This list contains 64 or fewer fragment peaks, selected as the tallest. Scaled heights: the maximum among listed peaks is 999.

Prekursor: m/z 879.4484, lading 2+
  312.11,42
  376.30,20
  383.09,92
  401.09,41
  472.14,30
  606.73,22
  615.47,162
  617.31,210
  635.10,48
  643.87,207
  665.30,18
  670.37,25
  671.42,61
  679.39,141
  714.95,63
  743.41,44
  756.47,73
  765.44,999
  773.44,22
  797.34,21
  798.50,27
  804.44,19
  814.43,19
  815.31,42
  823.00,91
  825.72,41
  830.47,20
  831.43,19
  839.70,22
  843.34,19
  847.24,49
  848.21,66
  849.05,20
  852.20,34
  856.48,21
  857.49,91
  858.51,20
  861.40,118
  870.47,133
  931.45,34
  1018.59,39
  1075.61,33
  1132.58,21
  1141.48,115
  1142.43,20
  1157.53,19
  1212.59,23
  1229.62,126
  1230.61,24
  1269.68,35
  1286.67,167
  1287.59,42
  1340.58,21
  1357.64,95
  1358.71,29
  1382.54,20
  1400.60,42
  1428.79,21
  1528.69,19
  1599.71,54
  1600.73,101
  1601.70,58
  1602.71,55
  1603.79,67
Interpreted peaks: 376.30 y1, 617.31 y4, 773.44 y5, 931.45 y7, 1018.59 y8, 1075.61 y9, 1132.58 y10, 1229.62 y11, 615.47 y11^2, 1286.67 y12, 643.87 y12^2, 1357.64 y13, 679.39 y13^2, 1428.79 y14, 714.95 y14^2, 765.44 y15^2, 823.00 y16^2, 401.09 b4, 472.14 b5, 1141.48 b13, 1382.54 b16, 856.48 y6-18, 857.49 y6-17, 1212.59 y11-17, 1269.68 y12-17, 1340.58 y13-17, 312.11 b3-18, 383.09 b4-18, 665.30 b8-18, 870.47 precursor-18^2, 858.51 y6-17+i, 1142.43 b13+i, 1230.61 y11+i, 1287.59 y12+i, 1358.71 y13+i
Candidate peptides: {"[+42.0106]-ADTAAGPGGSGTRPGSK[+229.1629]": "high"}
Modified residues: acetylation on the N-terminus and a TMT 6/10/11-plex tag on K17 | Chemical formula: C69[13C]4H121N22[15N]O27 | Calculated monoisotopic mass: 1756.8907 Da | Intensity explained: 73% | Cleavages seen: 13 of 16 | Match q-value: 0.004 | Protein: Transcription initiation factor TFIID subunit 8 (Taf8, Q9EQH4) | Location: 2-18 | Observed mass: 1756.882 Da | Order not shown by the fragments: G11-T12, P14-S16

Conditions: Organism of origin: Mus musculus. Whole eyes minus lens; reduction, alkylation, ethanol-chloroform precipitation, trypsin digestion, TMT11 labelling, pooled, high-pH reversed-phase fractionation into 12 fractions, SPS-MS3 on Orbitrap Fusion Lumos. Digestion of the proteins employed trypsin. MS instrument: Orbitrap Fusion Lumos | fragmentation: CID. Expect fragment mass errors of up to 0.5 m/z.